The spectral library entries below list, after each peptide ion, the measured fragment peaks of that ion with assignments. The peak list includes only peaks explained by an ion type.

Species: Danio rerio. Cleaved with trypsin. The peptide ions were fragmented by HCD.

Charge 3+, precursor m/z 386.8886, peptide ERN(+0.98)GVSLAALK
129.103 78 y(1)-H2O
130.087 31 y(1)-NH3
143.082 8 AA internal
147.113 60 y(1)
157.134 12 LA-CO internal
173.129 57 SL-CO internal
185.129 12 LA internal
201.124 18 SL internal
242.187 8 y(2)-H2O
254.151 9 SLA-H2O internal
256.166 18 LAA internal
260.198 44 y(2)
269.125 14 b(2)-NH3
272.136 6 RN(+0.98) internal
272.161 22 SLA internal
286.152 24 b(2)
313.649 8 b(6)-H2O++
331.235 36 y(3)
343.199 18 SLAA internal
401.179 29 b(3)
402.272 100 y(4)
430.206 14 a(4)
440.190 25 b(4)-H2O
458.201 62 b(4)
515.357 24 y(5)
529.274 37 a(5)
557.269 35 b(5)
602.389 45 y(6)
616.307 12 a(6)
626.291 41 b(6)-H2O
644.302 33 b(6)
729.392 7 a(7)
757.386 7 b(7)
Chance of being right: 99%

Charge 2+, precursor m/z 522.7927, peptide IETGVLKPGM
215.140 100 a(2)
240.135 19 TGV-H2O internal
243.135 67 b(2)
258.145 62 TGV internal
270.182 5 GVL internal
304.133 55 y(3)
371.230 19 b(7)++
387.189 7 ETGV internal
432.228 31 y(4)
500.274 6 b(5)
545.313 27 y(5)
644.383 7 y(6)
701.404 19 y(7)
802.450 27 y(8)
913.484 8 y(9)-H2O
931.492 11 y(9)
Chance of being right: 99%

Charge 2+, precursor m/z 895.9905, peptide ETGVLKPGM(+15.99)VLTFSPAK
169.097 4 PA internal
185.092 3 SP internal
213.087 4 b(2)-H2O
218.150 5 y(2)
231.098 5 b(2)
242.187 31 LK internal
258.146 10 TGV internal
270.109 9 b(3)-H2O
288.120 22 b(3)
302.117 3 PGM(+15.99) internal
315.203 46 y(3)
359.193 25 a(4)
369.178 30 b(4)-H2O
371.229 5 TGVL internal
387.188 34 b(4)
401.183 3 PGM(+15.99)V internal
402.236 18 y(4)
472.277 12 a(5)
482.263 10 b(5)-H2O
500.272 15 b(5)
514.269 5 PGM(+15.99)VL internal
549.303 7 y(5)
582.310 3 y(11)++
614.360 5 y(12)-CH4SO++
621.845 3 b(12)++
628.368 3 b(6)
646.359 13 y(12)++
650.352 11 y(6)
702.900 7 y(13)++
763.438 6 y(7)
780.945 4 y(15)++
831.471 4 y(16)++
862.502 3 y(8)
863.992 33 parent-CH4SO++
886.988 9 parent-H2O++
1002.560 5 y(10)-CH4SO
1066.564 3 y(10)
1099.617 100 y(11)-CH4SO
1145.610 3 y(11)-H2O
1163.615 90 y(11)
1227.713 16 y(12)-CH4SO
1291.712 17 y(12)
1340.798 11 y(13)-CH4SO
1404.797 8 y(13)
1412.775 3 b(14)-CH4SO
1458.769 3 b(14)-H2O
1476.774 6 b(14)
Chance of being right: 95%